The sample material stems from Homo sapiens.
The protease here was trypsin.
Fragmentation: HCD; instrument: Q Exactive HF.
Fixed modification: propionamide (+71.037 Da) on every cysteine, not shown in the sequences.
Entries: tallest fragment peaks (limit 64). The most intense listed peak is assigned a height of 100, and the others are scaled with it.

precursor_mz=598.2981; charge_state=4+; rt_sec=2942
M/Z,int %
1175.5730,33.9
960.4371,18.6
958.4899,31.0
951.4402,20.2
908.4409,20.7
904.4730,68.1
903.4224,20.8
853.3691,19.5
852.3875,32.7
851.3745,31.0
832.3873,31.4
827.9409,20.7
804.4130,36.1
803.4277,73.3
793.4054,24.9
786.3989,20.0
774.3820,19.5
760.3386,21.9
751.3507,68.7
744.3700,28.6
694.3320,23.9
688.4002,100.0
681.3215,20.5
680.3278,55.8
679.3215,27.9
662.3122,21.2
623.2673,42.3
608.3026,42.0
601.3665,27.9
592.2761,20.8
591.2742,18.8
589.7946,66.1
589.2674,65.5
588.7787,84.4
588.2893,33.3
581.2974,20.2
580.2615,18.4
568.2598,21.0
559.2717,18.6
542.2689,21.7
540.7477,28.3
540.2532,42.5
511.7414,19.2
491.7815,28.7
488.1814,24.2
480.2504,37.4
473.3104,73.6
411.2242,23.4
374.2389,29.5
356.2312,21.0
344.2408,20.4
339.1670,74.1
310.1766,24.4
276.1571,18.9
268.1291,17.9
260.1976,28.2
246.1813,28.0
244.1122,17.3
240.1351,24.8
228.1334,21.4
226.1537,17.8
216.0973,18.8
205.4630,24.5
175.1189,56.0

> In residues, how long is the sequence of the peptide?
Residue count: 20.

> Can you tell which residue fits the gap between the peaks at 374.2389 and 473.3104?
That is a gap of 99.0715, so it matches valine (V) (residue mass 99.0684).

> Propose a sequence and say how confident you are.
KEDSYIDHKVPCTDSQVQVK
Estimated probability: 99%

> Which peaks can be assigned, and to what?
688.4002 -> y6, 473.3104 -> y4, 803.4277 -> y7, 904.4730 -> y8, 623.2673 -> b5, 608.3026 -> b10 2+, 1175.5730 -> y10, 588.2893 -> y10 2+, 851.3745 -> b7, 374.2389 -> y3, 246.1813 -> y2, 601.3665 -> y5, 240.1351 -> b2-H2O, 488.1814 -> internal PCTD, 356.2312 -> y3-H2O, 568.2598 -> b14 3+, 786.3989 -> y7-NH3

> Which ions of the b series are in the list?
b5, b7, b10 and b14.

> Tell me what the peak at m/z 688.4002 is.
Peak m/z 688.4002 -> y6: the last 6 residues (SQVQVK), charge 1+.

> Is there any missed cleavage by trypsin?
After K1 and K9; 2 in total.